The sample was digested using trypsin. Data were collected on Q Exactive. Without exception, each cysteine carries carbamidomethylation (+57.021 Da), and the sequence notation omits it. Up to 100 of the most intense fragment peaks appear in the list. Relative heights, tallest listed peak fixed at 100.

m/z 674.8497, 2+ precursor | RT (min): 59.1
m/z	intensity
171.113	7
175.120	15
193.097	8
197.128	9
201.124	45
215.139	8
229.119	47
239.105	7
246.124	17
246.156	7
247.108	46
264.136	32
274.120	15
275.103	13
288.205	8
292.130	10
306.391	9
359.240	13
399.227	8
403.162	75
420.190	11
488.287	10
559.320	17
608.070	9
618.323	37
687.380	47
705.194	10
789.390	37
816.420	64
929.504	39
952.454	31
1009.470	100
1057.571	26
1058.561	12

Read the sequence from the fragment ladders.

The precursor sits at m/z 674.8497 with charge 2+, so the neutral mass is 1347.685 Da.

The y series is read from the C-terminus and starts from water plus a proton (19.018):
y1 175.120: +156.102 = R
y2 246.156: +71.036 = A
y3 359.240: +113.084 = L/I
y4 488.287: +129.047 = E
y5 559.320: +71.033 = A
y6 687.380: +128.060 = Q
y7 816.420: +129.040 = E
y8 929.504: +113.084 = L/I
y9 1057.571: +128.067 = Q
Last y ion to MH+: 291.12 = possibly Q + Y

b series, read from the N-terminus, starting from a proton (1.007):
b2 292.130: +291.123 = possibly Q + Y
b3 420.190: +128.060 = Q

From these steps alone: <gap 291.123>QLEQAELAR. I and L are not distinguished.

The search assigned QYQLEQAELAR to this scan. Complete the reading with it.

QY accounts for the 291.123 gap (calc. 291.122).
Its calculated mass is 1347.678 Da, and the precursor gives 1347.685.

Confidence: fairly confident, 90%
Identified fragments: 175.120 = y1 | 246.156 = y2 | 264.136 = a2 | 274.120 = b2-H2O | 275.103 = b2-NH3 | 292.130 = b2 | 359.240 = y3 | 403.162 = b3-NH3 | 420.190 = b3 | 488.287 = y4 | 559.320 = y5 | 687.380 = y6 | 816.420 = y7 | 929.504 = y8 | 1057.571 = y9
Looks chimeric with: DLIGYGNPATSSR, 2+, precursor 675.84. Ions: 229.119 = b2 | 399.227 = b4 | 618.323 = y6 | 789.390 = y8 | 952.454 = y9 | 1009.470 = y10